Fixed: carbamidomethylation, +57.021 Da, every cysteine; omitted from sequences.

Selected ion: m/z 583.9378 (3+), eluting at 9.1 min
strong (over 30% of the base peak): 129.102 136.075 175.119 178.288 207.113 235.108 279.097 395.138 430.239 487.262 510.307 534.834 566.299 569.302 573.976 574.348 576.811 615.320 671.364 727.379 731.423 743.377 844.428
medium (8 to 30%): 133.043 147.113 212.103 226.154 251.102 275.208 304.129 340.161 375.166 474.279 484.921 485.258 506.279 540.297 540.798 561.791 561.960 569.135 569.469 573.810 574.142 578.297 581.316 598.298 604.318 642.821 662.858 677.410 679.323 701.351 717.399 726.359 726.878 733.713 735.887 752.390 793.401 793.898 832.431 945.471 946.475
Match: AYCAPNQTTQQGPSAR
Reliability: 99%
PTMs: only the fixed ones | Molecular formula: C71H112N24O26S | Calculated mass: 1748.7900 Da | Matched intensity: 33% | Backbone bonds with an ion: 10 of 15 | From protein: Polyadenylate-binding protein (Pabpc6, Q9D4E6) | Location: 431-446 | Organism: Mus musculus | Precursor neutral mass: 1748.792 Da | Order not fixed by the main ion series: A1-Y2, P5-Q7, P13-A15
Interpreted peaks:
133.04 C(cam) immonium
136.08 Y immonium
175.12 y1
207.11 a2
235.11 b2
340.16 PNQ internal
395.14 b3
430.24 y4
487.26 y5
598.30 y6-NH3
615.32 y6
642.82 y12++
726.36 y7-NH3
743.38 y7
844.43 y8
945.47 y9
Probably co-isolated: YDEPLGKNDGSVNGKR (3+), giving b2 279.10, y4 474.28, y7 717.40, y8 832.43, y9 946.48

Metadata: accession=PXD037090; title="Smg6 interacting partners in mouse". The sample under study is from Mus musculus. Adult mouse testis lysate in nondenaturing buffer; IP with anti-SMG6, anti-SMG7 or rabbit IgG on Dynabeads Protein G; washed; nanoLC (C18, 30 min gradient) Orbitrap MS with HCD data-dependent acquisition. Protease for the digest: trypsin. The instrument was LTQ Orbitrap Elite, and the fragmentation method was HCD.